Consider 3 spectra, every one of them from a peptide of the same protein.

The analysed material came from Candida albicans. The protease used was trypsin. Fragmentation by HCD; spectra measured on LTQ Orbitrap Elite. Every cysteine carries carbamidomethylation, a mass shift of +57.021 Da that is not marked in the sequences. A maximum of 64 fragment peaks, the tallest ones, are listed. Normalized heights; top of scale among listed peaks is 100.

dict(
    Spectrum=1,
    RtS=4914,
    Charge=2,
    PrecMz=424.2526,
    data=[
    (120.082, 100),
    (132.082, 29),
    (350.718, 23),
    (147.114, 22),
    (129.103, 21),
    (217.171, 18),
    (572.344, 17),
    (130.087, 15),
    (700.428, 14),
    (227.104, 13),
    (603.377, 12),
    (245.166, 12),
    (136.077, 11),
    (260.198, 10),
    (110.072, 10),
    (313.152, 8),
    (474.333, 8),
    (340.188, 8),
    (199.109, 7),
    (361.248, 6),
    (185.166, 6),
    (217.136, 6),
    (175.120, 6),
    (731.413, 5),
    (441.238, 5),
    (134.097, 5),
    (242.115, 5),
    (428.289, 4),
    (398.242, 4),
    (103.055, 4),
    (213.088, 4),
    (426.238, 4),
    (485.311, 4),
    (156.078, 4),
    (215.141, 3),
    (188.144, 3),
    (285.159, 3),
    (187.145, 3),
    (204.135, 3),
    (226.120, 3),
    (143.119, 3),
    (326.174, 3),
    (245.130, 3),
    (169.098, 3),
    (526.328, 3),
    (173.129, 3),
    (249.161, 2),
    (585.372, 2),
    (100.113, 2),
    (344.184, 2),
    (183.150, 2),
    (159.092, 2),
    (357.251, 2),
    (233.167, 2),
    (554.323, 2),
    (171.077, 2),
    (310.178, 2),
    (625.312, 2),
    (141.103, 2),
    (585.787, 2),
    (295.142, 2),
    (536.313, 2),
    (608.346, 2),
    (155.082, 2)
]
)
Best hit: FPELTLK
ID confidence: 99%
Peak assignments: 120.08 immonium F, 129.10 y1-H2O, 130.09 y1-NH3, 147.11 y1, 187.15 int(LT-CO), 199.11 int(PE-CO), 215.14 int(LT), 217.14 a2, 227.10 int(PE), 245.13 b2, 260.20 y2, 326.17 int(ELT-H2O), 340.19 int(PEL), 344.18 int(ELT), 350.72 y6^2, 361.25 y3, 441.24 int(PELT), 474.33 y4, 554.32 int(PELTL), 603.38 y5, 700.43 y6

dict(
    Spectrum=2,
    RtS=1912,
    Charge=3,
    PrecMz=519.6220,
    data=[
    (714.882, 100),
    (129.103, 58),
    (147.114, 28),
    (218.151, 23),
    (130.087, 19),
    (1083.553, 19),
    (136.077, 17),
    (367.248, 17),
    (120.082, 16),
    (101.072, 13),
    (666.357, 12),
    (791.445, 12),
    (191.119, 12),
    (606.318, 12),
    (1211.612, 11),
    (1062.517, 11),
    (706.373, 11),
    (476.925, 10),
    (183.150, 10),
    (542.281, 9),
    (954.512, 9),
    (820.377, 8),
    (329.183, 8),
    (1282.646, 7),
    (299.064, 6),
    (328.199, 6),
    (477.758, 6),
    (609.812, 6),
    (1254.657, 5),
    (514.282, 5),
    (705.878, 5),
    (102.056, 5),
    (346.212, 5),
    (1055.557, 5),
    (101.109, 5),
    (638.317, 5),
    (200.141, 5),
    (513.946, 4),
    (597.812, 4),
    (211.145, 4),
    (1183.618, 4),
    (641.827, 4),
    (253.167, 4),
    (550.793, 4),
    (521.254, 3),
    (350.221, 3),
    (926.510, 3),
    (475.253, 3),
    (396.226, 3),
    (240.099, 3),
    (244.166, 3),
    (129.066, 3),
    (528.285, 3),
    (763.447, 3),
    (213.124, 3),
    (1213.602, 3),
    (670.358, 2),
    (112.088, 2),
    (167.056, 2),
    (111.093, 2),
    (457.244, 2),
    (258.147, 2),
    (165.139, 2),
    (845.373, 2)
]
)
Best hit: KPIRPPTEYEQAK
ID confidence: 99%
Peak assignments: 101.07 immonium Q, 101.11 a1, 102.06 immonium E, 112.09 immonium R-NH3, 129.10 y1-H2O, 130.09 y1-NH3, 136.08 immonium Y, 147.11 y1, 183.15 int(PI-CO), 200.14 y2-H2O, 211.15 int(PI), 218.15 y2, 328.20 y3-H2O, 329.18 y3-NH3, 346.21 y3, 367.25 int(PIR), 457.24 y4-H2O, 475.25 y4, 476.93 y12^3, 513.95 precursor-NH3^3, 514.28 precursor-NH3^3 M+1, 597.81 b10-NH3^2, 609.81 y10^2, 638.32 y5, 666.36 y11^2, 670.36 b11^2, 705.88 b12^2, 706.37 y12-NH3^2, 714.88 y12^2, 1062.52 y9

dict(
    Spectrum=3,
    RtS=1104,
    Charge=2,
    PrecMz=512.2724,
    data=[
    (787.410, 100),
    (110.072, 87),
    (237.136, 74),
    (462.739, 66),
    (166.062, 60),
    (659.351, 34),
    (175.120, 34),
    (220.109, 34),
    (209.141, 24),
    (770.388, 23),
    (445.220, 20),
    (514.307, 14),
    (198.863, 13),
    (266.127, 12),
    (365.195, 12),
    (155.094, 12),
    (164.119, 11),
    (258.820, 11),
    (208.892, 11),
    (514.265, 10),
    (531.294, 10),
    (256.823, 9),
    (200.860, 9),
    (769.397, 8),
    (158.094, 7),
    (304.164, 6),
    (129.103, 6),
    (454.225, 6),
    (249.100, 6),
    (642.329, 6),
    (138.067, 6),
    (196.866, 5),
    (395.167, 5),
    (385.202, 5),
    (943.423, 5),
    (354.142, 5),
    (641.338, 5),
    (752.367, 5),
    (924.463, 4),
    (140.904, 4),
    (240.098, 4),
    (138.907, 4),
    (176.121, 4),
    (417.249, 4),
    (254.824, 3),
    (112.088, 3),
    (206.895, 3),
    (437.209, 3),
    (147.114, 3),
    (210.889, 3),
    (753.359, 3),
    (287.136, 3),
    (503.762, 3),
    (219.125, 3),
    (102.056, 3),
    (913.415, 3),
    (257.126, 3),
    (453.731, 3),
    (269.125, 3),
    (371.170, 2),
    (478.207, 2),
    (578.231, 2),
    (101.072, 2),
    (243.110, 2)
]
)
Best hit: VHQQNLER
ID confidence: 99%
Peak assignments: 101.07 immonium Q, 102.06 immonium E, 110.07 immonium H, 112.09 immonium R-NH3, 158.09 y1-NH3, 175.12 y1, 176.12 y1 M+1, 209.14 a2, 219.13 b2-H2O, 237.14 b2, 243.11 int(QN), 257.13 int(QQ), 266.13 int(HQ), 287.14 y2-NH3, 304.16 y2, 365.20 b3, 371.17 int(QQN), 385.20 y6-H2O^2, 417.25 y3, 453.73 y7-H2O^2, 454.23 y7-NH3^2, 462.74 y7^2, 503.76 precursor-NH3^2, 514.27 y4-NH3, 531.29 y4, 641.34 y5-H2O, 642.33 y5-NH3, 659.35 y5, 769.40 y6-H2O, 770.39 y6-NH3, 787.41 y6, 924.46 y7

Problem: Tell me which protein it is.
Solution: Mitochondrial 37S ribosomal protein PET123 (CAALFM_C600550WA, Q59NG6).

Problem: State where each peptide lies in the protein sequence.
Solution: KPIRPPTEYEQAK (24-36), FPELTLK (79-85), VHQQNLER (129-136).

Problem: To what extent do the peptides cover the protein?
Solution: 28 of 301 amino acid residues (9%).